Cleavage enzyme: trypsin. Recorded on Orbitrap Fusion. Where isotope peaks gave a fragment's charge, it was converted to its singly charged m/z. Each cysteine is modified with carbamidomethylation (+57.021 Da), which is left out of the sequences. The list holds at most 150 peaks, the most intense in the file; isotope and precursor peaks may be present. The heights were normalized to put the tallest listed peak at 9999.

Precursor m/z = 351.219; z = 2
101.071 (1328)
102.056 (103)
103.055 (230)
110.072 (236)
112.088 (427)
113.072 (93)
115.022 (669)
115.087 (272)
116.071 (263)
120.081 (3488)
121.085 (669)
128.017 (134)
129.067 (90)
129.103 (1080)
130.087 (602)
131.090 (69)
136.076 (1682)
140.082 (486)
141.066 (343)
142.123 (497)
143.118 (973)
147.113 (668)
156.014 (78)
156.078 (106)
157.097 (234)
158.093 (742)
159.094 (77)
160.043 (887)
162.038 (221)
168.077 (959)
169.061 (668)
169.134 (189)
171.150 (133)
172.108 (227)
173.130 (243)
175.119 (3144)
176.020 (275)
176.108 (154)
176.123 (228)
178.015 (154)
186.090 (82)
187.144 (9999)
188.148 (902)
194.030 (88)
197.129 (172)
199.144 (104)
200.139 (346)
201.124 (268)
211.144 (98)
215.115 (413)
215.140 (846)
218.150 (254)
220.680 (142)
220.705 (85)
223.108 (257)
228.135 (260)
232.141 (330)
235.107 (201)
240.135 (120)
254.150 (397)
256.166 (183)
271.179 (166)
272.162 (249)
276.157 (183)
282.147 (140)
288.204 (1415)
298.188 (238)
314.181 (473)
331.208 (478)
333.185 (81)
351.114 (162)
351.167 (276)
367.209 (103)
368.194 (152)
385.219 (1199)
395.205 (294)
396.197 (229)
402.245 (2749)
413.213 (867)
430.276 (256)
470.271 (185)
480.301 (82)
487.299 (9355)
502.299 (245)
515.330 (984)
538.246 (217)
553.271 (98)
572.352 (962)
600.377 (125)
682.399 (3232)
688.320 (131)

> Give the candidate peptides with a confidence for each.
TIGVVGR 99%

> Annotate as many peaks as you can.
175.119	y1
232.141	y2
331.208	y3
430.276	y4
487.299	y5
600.377	y6
215.140	b2
272.162	b3
158.093	y1-NH3
215.115	y2-NH3
314.181	y3-NH3
470.271	y5-NH3
197.129	b2-H2O
254.150	b3-H2O
187.144	a2
129.103	internal GV-CO
157.097	internal GV
171.150	internal VV-CO
199.144	internal VV
256.166	internal GVV
112.088	R-NH3 immonium
159.094	y1-NH3 13C
176.123	y1 13C
188.148	a2 13C

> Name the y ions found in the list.
y1, y2, y3, y4, y5 and y6.